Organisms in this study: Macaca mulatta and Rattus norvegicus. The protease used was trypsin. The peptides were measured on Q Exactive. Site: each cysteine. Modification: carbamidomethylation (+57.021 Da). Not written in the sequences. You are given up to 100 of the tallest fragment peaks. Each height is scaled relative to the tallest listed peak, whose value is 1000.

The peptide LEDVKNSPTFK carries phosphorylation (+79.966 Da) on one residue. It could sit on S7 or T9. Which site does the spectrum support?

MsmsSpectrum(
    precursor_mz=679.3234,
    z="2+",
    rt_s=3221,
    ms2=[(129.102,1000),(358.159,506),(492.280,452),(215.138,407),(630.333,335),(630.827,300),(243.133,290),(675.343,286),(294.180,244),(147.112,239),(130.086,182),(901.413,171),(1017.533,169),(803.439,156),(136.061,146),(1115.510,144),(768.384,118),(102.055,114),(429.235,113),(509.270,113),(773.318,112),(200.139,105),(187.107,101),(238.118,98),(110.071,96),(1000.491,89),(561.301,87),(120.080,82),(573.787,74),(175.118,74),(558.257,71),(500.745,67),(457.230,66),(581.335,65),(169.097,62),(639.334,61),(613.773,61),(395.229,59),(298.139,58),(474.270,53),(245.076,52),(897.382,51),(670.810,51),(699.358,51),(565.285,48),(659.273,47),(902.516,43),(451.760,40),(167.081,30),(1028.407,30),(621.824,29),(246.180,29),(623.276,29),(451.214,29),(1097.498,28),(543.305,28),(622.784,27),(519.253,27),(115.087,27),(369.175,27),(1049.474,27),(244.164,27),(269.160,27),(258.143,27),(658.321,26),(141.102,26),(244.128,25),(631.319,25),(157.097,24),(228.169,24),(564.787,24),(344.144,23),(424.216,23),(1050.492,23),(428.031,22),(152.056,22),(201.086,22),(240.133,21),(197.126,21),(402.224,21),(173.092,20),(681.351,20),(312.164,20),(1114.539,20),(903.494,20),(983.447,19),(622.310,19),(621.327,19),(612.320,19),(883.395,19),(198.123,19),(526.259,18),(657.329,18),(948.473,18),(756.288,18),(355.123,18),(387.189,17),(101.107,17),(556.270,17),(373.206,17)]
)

Judged by y3 at 395.229 and y4 at 492.280, the fit is to S7 and not to T9. S7 is the modified position, so the peptide reads LEDVKNS[+79.9663]PTFK.

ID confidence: 0.99
Matched peaks:
  129.102 y1-H2O
  358.159 b3
  492.280 y4
  215.138 a2
  630.333 parent-H3PO4^2
  243.133 b2
  675.343 y6-H3PO4
  294.180 y2
  147.112 y1
  130.086 y1-NH3
  901.413 y7
  1017.533 y9-H3PO4
  803.439 y7-H3PO4
  1115.510 y9
  768.384 b7-H3PO4
  102.055 imm. E
  429.235 a4
  509.270 y9-H3PO4^2
  773.318 y6
  1000.491 y8
  561.301 y5-H3PO4
  120.080 imm. F
  573.787 y10-H3PO4^2
  558.257 y9^2
  500.745 y8^2
  457.230 b4
  613.773 y10-H2O^2
  395.229 y3
  474.270 y4-H2O
  245.076 int(ED)
  670.810 parent-NH3^2
  699.358 b6
  659.273 y5
  902.516 y8-H3PO4
  451.760 y8-H3PO4^2
  451.214 y7^2
  1097.498 y9-H2O
  622.784 y10^2
  228.169 int(VK)
  344.144 int(EDV)
  402.224 y7-H3PO4^2
  681.351 b6-H2O
  983.447 y8-NH3
  883.395 y7-H2O
  756.288 y6-NH3
  101.107 imm. K